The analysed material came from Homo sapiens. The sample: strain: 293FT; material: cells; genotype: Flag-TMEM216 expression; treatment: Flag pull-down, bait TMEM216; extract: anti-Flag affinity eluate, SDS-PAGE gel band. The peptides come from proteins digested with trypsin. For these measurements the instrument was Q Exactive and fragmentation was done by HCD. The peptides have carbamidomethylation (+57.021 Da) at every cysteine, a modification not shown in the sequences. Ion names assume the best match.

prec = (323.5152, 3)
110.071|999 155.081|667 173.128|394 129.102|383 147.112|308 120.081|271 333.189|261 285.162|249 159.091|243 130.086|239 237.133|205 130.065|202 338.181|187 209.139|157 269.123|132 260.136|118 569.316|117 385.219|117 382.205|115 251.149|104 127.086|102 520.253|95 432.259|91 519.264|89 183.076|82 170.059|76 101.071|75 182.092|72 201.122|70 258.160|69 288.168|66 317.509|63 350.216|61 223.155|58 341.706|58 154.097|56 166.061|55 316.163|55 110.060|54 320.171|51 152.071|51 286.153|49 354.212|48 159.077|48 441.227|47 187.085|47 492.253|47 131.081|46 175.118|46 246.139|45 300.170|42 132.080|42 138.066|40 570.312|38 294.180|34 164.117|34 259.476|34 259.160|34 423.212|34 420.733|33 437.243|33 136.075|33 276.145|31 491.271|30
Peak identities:
147.112	y1
333.189	y2
432.259	y3
569.316	y4
285.162	y4^2
341.706	y5^2
385.219	y6^2
420.733	y7^2
129.102	y1-H2O
130.086	y1-NH3
316.163	y2-NH3
182.092	b2-H2O
183.076	b2-NH3
269.123	b3-H2O
382.205	b4-H2O
519.264	b5-H2O
520.253	b5-NH3
260.136	b5-H2O^2
101.071	a1
317.509	precursor-H2O^3
131.081	internal-AS-CO
159.077	internal-AS
173.128	internal-SL-CO
201.122	internal-SL
209.139	internal-HV-CO
223.155	internal-LH-CO
237.133	internal-HV
251.149	internal-LH
258.160	internal-VW-CO
286.153	internal-VW
320.171	internal-SLH-H2O
338.181	internal-SLH
350.216	internal-LHV
423.212	internal-HVW
110.071	immonium H
159.091	immonium W
Candidate: QASLHVWK
Match confidence: 0.99
Molecular formula: C45H69N13O11
Mass error: -0.2 ppm
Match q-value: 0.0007
From protein: Stalled ribosome sensor GCN1 (GCN1, Q92616)
Position in protein: 1902-1909
Taxon: Homo sapiens